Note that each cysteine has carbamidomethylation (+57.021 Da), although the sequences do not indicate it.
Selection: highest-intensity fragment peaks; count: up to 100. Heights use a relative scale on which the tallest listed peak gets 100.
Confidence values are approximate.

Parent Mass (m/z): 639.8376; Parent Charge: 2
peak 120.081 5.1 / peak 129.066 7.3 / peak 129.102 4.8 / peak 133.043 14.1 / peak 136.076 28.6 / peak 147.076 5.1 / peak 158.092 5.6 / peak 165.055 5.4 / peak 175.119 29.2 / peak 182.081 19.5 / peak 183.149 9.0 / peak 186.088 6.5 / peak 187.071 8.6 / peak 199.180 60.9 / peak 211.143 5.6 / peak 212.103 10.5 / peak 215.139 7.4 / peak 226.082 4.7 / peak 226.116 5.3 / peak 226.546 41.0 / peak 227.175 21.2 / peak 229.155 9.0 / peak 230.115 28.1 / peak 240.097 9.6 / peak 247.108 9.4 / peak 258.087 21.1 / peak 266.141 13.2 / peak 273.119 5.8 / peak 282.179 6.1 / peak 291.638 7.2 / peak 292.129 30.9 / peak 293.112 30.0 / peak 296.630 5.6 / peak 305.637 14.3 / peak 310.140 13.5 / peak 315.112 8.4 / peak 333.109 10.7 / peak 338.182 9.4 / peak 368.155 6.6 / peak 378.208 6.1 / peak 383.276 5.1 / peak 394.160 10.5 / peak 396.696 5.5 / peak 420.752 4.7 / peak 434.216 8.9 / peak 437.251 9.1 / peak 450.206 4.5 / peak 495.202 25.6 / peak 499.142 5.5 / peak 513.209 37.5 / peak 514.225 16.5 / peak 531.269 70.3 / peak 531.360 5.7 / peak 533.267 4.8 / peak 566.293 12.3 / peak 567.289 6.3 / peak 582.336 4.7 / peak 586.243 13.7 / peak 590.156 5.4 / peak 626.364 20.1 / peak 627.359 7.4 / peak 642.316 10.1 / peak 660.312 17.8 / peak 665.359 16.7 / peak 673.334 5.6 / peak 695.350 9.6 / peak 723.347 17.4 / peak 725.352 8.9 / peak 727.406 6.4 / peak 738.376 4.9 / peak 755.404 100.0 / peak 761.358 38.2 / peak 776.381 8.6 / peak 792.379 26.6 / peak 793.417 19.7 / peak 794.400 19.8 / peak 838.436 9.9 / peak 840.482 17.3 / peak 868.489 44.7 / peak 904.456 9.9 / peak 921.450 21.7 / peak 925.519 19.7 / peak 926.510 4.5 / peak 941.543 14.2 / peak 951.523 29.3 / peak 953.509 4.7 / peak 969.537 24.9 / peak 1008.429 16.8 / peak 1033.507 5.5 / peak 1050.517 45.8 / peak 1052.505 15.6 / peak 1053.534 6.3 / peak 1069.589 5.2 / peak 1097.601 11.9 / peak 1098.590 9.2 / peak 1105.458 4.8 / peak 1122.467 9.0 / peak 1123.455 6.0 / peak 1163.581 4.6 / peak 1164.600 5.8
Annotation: 182.08 y1, 310.14 y2, 1052.51 y8, 227.18 b2, 383.28 b3, 626.36 b5, 755.40 b6, 378.21 b6^2, 868.49 b7, 969.54 b8, 1097.60 b9, 292.13 y2-H2O, 293.11 y2-NH3, 394.16 y3-NH3, 738.38 b6-NH3, 951.52 b8-H2O, 199.18 a2, 727.41 a6, 941.54 a8, 136.08 imm Y
Potential peptides:
1) IIRQDEITQY: 99%
Error: -0.7 ppm | Explained intensity: 33% | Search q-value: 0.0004 | From protein: Diguanylate cyclase (CBS1_03215, A0ABX5QQU9) | Position in protein: 537-546 | Protein's organism: Fervidobacterium changbaicum | Precursor neutral mass: 1277.661 Da | Termini: one end was not made by the enzyme | Residues whose order the peaks leave open: Q4-D5

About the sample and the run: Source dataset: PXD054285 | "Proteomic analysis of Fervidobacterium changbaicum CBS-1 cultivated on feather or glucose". Sample: Fervidobacterium changbaicum. Recorded for this sample: strain: CBS-1; genome: CP026721. Protein cleavage by trypsin. Instrument: Orbitrap Exploris 480.